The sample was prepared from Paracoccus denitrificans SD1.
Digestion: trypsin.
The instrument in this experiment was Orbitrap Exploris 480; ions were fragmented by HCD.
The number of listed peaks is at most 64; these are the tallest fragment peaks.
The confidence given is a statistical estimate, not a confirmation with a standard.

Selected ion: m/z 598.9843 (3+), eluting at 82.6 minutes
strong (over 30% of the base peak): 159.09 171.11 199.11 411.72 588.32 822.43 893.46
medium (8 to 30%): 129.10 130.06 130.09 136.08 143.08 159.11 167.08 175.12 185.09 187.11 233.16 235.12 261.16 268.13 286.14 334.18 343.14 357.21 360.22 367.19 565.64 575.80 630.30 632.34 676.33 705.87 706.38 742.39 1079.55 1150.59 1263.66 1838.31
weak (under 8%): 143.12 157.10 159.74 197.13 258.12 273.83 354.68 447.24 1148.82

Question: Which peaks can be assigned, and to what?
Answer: y1-H2O at 129.10, y1-NH3 at 130.09, internal PS-CO at 157.10, imm. W at 159.09, internal SV-CO at 159.11, internal PS-H2O at 167.08, a2 at 171.11, internal PS at 185.09, internal SV at 187.11, b2 at 199.11, internal FL-CO at 233.16, internal PH at 235.12, internal AW at 258.12, internal FL at 261.16, b3-H2O at 268.13, b3 at 286.14, internal SVF at 334.18, internal PMN at 343.14, y3 at 360.22, b4-H2O at 367.19, y7^2 at 411.72, y8^2 at 447.24, y10^2 at 575.80, y5 at 588.32, y11^2 at 632.34, internal PHPMNV at 676.33, y12^2 at 705.87, y12^2 iso1 at 706.38, y7 at 822.43, y8 at 893.46, y9 at 1079.55, y10 at 1150.59, y11 at 1263.66

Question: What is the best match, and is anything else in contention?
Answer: TPSVFLAWAPHPMNVK [very high, 99%]

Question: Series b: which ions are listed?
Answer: b2 and b3.

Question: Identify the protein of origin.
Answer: Substrate-binding region of ABC-type glycine betaine transport system (Pden_2285, A1B4D2), residues 192 to 207.

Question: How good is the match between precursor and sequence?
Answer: m/z (calc) = 598.9835; error = +1.3 ppm.